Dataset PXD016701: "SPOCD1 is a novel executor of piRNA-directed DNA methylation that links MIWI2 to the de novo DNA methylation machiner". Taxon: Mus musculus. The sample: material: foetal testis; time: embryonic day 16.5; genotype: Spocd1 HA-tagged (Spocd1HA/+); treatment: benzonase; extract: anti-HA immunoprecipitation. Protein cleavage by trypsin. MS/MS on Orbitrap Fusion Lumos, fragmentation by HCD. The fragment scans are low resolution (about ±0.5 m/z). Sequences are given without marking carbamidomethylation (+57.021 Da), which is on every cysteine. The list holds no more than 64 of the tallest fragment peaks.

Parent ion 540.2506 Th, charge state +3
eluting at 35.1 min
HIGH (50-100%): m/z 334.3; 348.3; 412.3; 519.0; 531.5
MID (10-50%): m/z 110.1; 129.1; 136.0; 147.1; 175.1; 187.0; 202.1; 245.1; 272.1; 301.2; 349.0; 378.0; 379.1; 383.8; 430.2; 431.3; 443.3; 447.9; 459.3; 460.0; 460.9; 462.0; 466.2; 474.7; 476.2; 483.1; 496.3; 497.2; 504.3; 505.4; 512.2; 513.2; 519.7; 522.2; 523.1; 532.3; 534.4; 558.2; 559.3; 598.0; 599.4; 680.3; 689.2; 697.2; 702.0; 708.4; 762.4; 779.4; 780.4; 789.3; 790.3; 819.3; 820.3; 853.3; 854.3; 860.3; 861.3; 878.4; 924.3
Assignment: SRADAGHAGVSANM[Oxidation]MK (55%); alternatively SRADAGHAGVSANMM[Oxidation]K (45%)
Peaks accounted for, taking the likeliest candidate:
348.3  b7++
412.3  b9++
531.5  y10++
558.2  b6
534.4  parent-H2O+++
598.0  b13++
383.8  b8++
110.1  Imm-H
522.2  y4-NH3 or y10-H2O++
129.1  y1-H2O
853.3  y8
697.2  y6
505.4  b11++
430.2  b4
147.1  y1
924.3  y9
483.1  b5-H2O
854.3  y8 iso1
559.3  b6 iso1